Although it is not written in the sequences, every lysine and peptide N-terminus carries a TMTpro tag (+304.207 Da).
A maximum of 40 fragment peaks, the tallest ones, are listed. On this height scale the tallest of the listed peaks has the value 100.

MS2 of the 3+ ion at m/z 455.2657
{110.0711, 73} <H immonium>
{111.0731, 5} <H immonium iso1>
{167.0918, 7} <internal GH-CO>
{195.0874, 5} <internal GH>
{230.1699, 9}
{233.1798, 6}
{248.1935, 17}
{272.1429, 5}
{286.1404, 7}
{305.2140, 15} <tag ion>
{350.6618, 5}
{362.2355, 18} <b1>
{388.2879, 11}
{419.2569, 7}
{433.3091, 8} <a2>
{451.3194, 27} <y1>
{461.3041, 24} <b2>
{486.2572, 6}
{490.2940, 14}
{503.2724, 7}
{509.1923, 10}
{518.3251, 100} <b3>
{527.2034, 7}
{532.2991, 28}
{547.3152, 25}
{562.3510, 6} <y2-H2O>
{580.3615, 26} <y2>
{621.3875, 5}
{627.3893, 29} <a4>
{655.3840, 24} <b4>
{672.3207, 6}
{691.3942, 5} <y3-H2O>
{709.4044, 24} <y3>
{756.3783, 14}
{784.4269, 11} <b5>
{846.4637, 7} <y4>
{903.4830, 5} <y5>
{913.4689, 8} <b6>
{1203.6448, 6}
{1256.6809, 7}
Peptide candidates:
- GVGHEEK - firm
Molecular formula: C47[13C]14H100N12[15N]4O18; Explained intensity: 68%; Order taken from the database: none

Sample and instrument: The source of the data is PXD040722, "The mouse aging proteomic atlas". In terms of species, the sample is from Mus musculus. Experimental condition: strain: C57BL/6J; genotype: wild type; mixed in run: ages 6, 15, 24 and 30 months. Digestion was done with trypsin. Acquisition instrument: Orbitrap Fusion Lumos.